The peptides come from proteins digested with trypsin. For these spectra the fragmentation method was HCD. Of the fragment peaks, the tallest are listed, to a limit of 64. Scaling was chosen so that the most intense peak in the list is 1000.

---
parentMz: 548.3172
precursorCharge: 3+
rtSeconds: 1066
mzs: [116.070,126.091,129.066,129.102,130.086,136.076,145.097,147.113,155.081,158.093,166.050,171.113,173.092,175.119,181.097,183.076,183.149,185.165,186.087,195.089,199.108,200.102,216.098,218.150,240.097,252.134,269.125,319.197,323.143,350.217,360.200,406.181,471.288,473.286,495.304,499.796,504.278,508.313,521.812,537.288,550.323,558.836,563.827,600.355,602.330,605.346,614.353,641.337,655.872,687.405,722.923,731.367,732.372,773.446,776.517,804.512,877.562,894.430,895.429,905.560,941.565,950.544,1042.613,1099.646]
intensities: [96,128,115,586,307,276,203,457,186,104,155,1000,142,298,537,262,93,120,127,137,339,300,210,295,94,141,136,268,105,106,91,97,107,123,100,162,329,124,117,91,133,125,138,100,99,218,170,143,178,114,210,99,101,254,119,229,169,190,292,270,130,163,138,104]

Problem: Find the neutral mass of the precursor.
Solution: Neutral mass = 3 × (m/z − 1.00728) = 1641.930 Da.

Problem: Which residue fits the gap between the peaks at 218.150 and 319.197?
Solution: Difference 101.047, in line with threonine (T) (residue mass 101.048).

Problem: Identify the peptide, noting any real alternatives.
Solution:
1) PTAGPLRPIVHGQTAK (prob. 99%)

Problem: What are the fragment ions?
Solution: y_1-H2O at 129.102, y_1-NH3 at 130.086, y_1 at 147.113, a_2 at 171.113, b_2-H2O at 181.097, b_2 at 199.108, y_2 at 218.150, b_3-H2O at 252.134, y_3 at 319.197, internal IVH at 350.217, y_5 at 504.278, y_6 at 641.337, y_13++ at 687.405, y_14++ at 722.923, y_15++ at 773.446, y_9 at 950.544